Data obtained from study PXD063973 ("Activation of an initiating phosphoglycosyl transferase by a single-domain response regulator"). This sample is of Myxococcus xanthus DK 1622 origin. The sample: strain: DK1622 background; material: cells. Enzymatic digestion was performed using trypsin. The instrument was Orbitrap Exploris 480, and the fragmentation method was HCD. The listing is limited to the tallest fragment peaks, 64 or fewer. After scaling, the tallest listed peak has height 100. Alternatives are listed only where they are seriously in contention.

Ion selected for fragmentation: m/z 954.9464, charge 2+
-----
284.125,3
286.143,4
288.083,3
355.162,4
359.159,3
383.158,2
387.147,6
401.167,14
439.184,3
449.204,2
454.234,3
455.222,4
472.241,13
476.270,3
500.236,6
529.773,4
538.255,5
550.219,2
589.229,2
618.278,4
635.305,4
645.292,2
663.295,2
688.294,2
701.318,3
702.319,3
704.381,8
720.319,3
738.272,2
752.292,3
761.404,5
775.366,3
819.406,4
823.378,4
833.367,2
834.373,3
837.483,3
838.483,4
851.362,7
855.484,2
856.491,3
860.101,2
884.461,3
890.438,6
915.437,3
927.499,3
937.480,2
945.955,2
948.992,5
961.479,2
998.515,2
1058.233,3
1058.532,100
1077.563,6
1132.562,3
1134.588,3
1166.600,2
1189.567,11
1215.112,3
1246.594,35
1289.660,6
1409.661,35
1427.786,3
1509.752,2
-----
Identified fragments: 476.270 [y4], 704.381 [y6 +VE], 819.406 [y7 +D], 890.438 [y8 +A], 961.479 [y9 +A], 1058.532 [y10 +P], 529.773 [y10(2+)], 1189.567 [y11 +M], 1246.594 [y12 +G], 1409.661 [y13 +Y], 286.143 [b3 +LGD], 401.167 [b4 +D], 500.236 [b5 +V], 663.295 [b6 +Y], 720.319 [b7 +G], 851.362 [b8 +M], 472.241 [y9-H2O(2+)], 383.158 [b4-H2O], 645.292 [b6-H2O], 702.319 [b7-H2O], 635.305 [a6], 945.955 [parent-H2O(2+)], 288.083 [GDD internal], 355.162 [PAAD internal], 454.234 [PAADV internal]
What it could be:
#1 LGDDVYGMPAADVEAVMR (confidence 99%)
Modified residues: none
Precursor error: +1.3 ppm
Bonds covered: 11 of 17
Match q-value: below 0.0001
Observed mass: 1907.878 Da